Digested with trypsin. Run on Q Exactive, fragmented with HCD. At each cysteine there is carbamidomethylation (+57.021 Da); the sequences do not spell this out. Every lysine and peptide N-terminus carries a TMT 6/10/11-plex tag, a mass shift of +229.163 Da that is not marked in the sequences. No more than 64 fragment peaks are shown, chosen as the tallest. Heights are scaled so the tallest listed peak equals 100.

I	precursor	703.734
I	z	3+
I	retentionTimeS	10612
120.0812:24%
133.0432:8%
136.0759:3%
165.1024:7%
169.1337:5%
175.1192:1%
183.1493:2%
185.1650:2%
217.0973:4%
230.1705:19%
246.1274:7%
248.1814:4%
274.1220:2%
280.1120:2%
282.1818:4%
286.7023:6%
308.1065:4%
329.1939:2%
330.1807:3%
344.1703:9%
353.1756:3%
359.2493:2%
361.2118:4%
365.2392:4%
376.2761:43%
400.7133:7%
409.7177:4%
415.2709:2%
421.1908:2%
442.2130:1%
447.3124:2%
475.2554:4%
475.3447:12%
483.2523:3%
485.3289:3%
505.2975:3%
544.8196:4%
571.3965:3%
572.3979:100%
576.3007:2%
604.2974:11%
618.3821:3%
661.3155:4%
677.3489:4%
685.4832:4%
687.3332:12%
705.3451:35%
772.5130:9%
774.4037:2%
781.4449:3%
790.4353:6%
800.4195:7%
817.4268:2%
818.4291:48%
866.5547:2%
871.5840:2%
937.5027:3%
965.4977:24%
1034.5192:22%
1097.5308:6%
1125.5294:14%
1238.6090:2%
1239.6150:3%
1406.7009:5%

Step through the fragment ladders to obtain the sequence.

Precursor at m/z 703.734 and 3+, hence neutral mass 2108.180 Da.

The y series goes from the C-terminus, and its starting value is water plus a proton (19.018):
y1 376.2761: +357.2583 = K(+229.16)
y2 475.3447: +99.0686 = V
y3 572.3979: +97.0532 = P
y4 685.4832: +113.0853 = L/I
y5 772.5130: +87.0298 = S
y6 871.5840: +99.0710 = V
Step from the final y ion to the whole peptide (MH+): 1237.60 = a stretch of undetermined residues

b ions read from the N-terminal end; the starting point is a proton (1.007):
b1 361.2118: +360.2045 = M with the terminal +229.16
b2 475.2554: +114.0436 = N
b3 604.2974: +129.0420 = E
b4 705.3451: +101.0477 = T
b5 818.4291: +113.0840 = L/I
b6 965.4977: +147.0686 = F
b7 1125.5294: +160.0317 = C(+57.02)
b8 1238.6090: +113.0796 = L/I

MNETIFCLVSIPVK matches; calculated mass 2108.178 Da. The steps do not tell L from I, so the letters chosen there are not shown by the ladders.

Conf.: 0.99
Assigned peaks: F immonium 120.0812, C(cam) immonium 133.0432, intact tag 230.1705, int CL-CO 246.1274, int CL 274.1220, int FC-CO 280.1120, y3^2 286.7023, int FC 308.1065, y1-NH3 359.2493, b1 361.2118, y1 376.2761, int IFC 421.1908, b2 475.2554, y2 475.3447, y3 572.3979, a3 576.3007, b3 604.2974, a4 677.3489, y4 685.4832, b4-H2O 687.3332, b4 705.3451, y5 772.5130, a5 790.4353, b5-H2O 800.4195, b5 818.4291, y6 871.5840, a6 937.5027, b6 965.4977, a7 1097.5308, b7 1125.5294, b8 1238.6090, b8+i 1239.6150, b10-H2O 1406.7009